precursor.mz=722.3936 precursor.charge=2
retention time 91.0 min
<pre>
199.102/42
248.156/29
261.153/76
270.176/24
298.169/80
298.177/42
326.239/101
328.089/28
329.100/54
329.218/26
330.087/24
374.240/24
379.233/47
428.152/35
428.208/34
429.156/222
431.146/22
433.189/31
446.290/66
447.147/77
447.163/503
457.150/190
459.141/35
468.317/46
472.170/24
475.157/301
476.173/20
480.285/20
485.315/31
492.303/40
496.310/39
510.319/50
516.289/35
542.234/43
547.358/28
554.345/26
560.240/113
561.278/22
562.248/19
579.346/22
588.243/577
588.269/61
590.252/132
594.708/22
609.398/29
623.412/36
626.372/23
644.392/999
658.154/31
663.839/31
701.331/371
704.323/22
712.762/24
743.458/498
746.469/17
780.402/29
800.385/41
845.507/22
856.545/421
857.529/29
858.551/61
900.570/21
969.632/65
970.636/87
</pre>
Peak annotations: 248.16 y2 +TK, 446.29 y4 +VV, 644.39 y6 +PT, 743.46 y7 +V, 856.55 y8 +L, 969.63 y9 +L, 485.32 y9^2, 328.09 b3 +C[Pyro-carbamidomethyl]PS, 475.16 b4 +F, 588.24 b5 +L, 701.33 b6 +L, 800.39 b7 +V, 329.22 y3-H2O, 626.37 y6-H2O, 457.15 b4-H2O, 447.16 a4, 326.24 internal-LLV, 374.24 internal-FLL
Proposed peptides: {"C[Pyro-carbamidomethyl]PSFLLVPTVVTK": "70%", "something unlisted": "30%"}
Neutral mass: 1442.773 Da

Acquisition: Proteins were subjected to digestion with trypsin.